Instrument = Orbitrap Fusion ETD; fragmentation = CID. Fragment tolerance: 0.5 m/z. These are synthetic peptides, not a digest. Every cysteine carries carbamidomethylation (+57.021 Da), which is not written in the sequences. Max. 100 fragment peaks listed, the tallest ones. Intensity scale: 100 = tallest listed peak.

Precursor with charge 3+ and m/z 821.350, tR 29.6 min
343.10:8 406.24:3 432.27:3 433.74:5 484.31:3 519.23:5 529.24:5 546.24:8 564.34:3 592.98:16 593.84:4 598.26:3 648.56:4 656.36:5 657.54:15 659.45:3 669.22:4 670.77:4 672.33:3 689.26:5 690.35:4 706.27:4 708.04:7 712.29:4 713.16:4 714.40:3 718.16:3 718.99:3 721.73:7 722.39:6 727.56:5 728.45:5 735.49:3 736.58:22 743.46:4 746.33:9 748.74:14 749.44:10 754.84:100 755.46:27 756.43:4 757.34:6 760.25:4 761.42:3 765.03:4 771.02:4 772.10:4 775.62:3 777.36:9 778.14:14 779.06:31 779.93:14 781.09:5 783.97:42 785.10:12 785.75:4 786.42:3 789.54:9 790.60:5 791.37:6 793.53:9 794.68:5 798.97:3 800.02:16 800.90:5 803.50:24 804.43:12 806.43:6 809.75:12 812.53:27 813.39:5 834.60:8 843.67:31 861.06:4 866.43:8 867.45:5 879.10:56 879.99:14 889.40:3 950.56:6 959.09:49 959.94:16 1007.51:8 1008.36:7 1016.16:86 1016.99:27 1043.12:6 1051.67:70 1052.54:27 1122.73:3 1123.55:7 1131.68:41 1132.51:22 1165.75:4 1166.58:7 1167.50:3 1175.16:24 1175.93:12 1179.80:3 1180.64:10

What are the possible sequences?
ISCANCAENEEGCTPLHLACR
Assignment confidence: confident, 99%

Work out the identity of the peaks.
- y3, 406.24
- y4, 519.23
- y5, 656.36
- y7, 866.43
- y10++, 592.98
- y11++, 657.54
- y13++, 779.06
- y14++, 843.67
- y15++, 879.10
- y16++, 959.09
- y17++, 1016.16
- y18++, 1051.67
- y19++, 1131.68
- y19+++, 754.84
- y20++, 1175.16
- y20+++, 783.97
- b4, 432.27
- b5, 546.24
- b6, 706.27
- b7, 777.36
- y14-H2O++, 834.60
- b13++ or y19-H2O+++, 748.74
- y7 13C, 867.45

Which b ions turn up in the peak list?
b4, b5, b6 and b7.